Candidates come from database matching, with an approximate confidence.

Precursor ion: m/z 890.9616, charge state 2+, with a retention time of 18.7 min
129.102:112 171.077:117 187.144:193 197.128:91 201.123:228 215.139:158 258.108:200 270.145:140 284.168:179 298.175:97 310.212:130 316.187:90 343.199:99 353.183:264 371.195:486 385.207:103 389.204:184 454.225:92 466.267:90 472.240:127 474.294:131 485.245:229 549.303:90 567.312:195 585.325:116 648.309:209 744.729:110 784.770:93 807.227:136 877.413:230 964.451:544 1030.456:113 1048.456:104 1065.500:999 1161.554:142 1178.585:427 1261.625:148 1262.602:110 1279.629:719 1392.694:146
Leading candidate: LSSTLTLTSTQYNSHK (99%)
Monoisotopic mass: 1779.9003 Da | Share of listed intensity explained: 74% | Backbone bonds with an ion: 10 of 15 | Residues the ladder does not order: L1-S2, S3-T4, T10-Q11, N13-S14, H15-K16
Fragment ions: {"129.10": "y1-H2O", "187.14": "internal TL-CO", "197.13": "internal TL-H2O", "201.12": "b2", "215.14": "internal TL", "270.15": "b3-H2O", "284.17": "y2", "298.18": "internal TLT-H2O", "316.19": "internal TLT", "371.20": "b4-H2O", "389.20": "b4", "485.25": "y4", "585.33": "b6-H2O", "648.31": "y5", "877.41": "y7", "964.45": "y8", "1048.46": "y9-NH3", "1065.50": "y9", "1161.55": "y10-NH3", "1178.59": "y10", "1261.63": "y11-H2O", "1262.60": "y11-NH3", "1279.63": "y11", "1392.69": "y12"}

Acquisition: Sample species: Toxoplasma gondii RH. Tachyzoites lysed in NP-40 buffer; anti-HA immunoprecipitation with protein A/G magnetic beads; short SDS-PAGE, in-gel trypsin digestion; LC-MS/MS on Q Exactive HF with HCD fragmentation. Experimental condition: strain: RH TIR1; material: tachyzoites grown in human foreskin fibroblasts; genotype: VMP1 auxin-inducible degron, HA-tagged; treatment: no auxin (IAA); time: 48 h post-infection; extract: anti-HA immunoprecipitate. Proteins were subjected to digestion with trypsin. Mass spectrometer: Q Exactive HF. Fragmentation method: HCD.